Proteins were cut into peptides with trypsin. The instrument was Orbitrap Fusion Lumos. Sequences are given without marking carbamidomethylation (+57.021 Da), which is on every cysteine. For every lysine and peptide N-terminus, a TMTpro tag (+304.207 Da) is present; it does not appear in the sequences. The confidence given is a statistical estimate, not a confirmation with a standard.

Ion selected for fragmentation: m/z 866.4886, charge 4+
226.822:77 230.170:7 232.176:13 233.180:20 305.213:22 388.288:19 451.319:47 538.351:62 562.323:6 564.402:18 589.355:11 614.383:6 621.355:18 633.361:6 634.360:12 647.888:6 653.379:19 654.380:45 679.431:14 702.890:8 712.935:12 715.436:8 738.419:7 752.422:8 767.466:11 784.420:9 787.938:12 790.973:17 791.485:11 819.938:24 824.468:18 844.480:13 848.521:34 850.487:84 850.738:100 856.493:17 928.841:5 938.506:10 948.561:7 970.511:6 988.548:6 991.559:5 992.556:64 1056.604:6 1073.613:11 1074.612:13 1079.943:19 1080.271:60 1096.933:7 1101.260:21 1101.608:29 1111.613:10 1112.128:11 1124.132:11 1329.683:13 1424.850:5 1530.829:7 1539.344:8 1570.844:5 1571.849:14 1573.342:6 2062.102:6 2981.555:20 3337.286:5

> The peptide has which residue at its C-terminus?
Lysine, written K.

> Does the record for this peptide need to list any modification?
Yes. What should be reported: oxidation on M1.

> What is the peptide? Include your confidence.
1. M[+15.9949]ELKDYYAIMGVKPTDDLK, probability 0.99

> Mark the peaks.
mz,ion
850.738,precursor-CH4SO^4+ isotope
850.487,precursor-CH4SO^4+
992.556,y6
451.319,y1
819.938,b8^2+
305.213,tag ion
824.468,b13^3+
621.355,b5^2+
564.402,y2
790.973,y9^2+
856.493,y10^2+
679.431,y3
712.935,y7^2+
1111.613,y14^2+
784.420,b7^2+
702.890,b6^2+
948.561,y12^2+
970.511,b11^2+
1424.850,y7
928.841,b16^3+